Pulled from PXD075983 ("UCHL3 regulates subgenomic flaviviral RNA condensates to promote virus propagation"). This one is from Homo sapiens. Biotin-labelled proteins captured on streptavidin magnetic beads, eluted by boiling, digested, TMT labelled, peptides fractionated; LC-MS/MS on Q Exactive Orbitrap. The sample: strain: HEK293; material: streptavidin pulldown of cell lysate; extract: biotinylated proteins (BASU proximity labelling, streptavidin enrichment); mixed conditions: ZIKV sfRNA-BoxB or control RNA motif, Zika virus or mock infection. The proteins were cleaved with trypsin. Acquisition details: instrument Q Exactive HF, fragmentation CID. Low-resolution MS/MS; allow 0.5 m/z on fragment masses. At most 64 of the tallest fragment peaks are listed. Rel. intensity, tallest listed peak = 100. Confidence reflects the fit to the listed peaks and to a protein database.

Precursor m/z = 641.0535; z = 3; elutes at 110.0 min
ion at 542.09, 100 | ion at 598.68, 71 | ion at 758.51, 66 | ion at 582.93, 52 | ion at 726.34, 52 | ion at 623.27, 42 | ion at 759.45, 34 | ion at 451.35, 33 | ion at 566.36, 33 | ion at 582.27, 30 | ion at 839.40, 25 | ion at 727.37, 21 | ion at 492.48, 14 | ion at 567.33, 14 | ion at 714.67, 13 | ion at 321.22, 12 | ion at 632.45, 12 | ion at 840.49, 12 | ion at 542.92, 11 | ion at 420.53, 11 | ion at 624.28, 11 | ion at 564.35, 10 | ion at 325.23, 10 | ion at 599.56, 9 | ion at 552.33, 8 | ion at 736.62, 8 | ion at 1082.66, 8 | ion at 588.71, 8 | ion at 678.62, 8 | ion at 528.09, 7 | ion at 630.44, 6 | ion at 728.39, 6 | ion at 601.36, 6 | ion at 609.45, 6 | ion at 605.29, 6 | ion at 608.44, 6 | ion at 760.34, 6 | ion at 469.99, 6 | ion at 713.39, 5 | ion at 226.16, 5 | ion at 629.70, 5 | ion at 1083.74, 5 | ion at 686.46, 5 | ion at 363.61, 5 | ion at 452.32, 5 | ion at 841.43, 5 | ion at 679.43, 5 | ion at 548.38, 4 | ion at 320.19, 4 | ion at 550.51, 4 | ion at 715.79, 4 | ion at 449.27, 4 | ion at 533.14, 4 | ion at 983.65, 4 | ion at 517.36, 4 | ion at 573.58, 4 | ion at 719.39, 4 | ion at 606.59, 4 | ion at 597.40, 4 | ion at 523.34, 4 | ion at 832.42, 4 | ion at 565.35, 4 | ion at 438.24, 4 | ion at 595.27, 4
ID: [+304.2071]-VLLQPQVLC[+57.0215]DK[+304.2071] 0.99
Chemical formula: C74[13C]14H151N17[15N]4O23S
Monoisotopic mass: 1920.1364 Da
Explained intensity: 58%
Backbone bonds with an ion: 8 of 10
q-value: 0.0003
Protein: Focadhesin (FOCAD, Q5VW36)
Residues: 201-211
Taxon: Homo sapiens
Order not shown by the fragments: V1-L2, P5-Q6
Identified fragments: y1++ = 226.16, y4++ = 420.53, y1 = 451.35, y1 iso1 = 452.32, y5++ = 469.99, b6++ = 492.48, b2 = 517.36, b7++ = 542.09, y2-H2O = 548.38, y2 = 566.36, y2 iso1 = 567.33, y7++ = 582.27, b8++ = 598.68, b3 = 630.44, y3 = 726.34, y3 iso1 = 727.37, b4 = 758.51, y4 = 839.40, y4 iso1 = 840.49, b6 = 983.65, b7 = 1082.66, b7 iso1 = 1083.74